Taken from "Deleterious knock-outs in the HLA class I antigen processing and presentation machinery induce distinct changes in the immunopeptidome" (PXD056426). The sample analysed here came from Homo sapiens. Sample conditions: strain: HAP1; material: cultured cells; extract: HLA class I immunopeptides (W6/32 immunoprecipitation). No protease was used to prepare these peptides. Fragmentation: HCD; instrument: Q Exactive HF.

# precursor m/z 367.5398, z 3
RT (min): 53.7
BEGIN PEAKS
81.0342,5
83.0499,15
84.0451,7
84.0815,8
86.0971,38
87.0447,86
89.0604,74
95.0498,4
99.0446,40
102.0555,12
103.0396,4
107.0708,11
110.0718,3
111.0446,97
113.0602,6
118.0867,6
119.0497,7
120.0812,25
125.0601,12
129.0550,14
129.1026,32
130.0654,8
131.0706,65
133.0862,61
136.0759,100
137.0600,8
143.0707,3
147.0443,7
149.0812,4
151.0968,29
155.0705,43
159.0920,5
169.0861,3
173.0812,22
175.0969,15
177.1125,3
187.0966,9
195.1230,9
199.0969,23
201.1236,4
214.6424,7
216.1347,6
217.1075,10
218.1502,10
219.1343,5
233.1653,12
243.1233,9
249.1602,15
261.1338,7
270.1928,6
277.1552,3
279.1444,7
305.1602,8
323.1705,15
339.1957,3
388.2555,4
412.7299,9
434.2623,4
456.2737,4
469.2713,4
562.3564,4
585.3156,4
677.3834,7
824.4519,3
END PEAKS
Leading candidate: YLFDKSKTV
Assignment confidence: near certain, 99%
Elemental formula: C52H81N11O15
Matched intensity: 22%
Bond coverage: 7 of 8
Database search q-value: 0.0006
Protein: Inhibitor of nuclear factor kappa-B kinase subunit alpha (CHUK, O15111)
Location: 385-393
Species: Homo sapiens
Stretches of unproven order: S6-K7
Assignments:
immonium K-NH3: 84.08
immonium L/I: 86.10
y1: 118.09
immonium F: 120.08
immonium Y: 136.08
y2-H2O: 201.12
y2: 219.13
a2: 249.16
b2: 277.16
y6^2: 339.20
y7^2: 412.73
y4: 434.26
y8^2: 469.27
y5: 562.36
y6: 677.38
y7: 824.45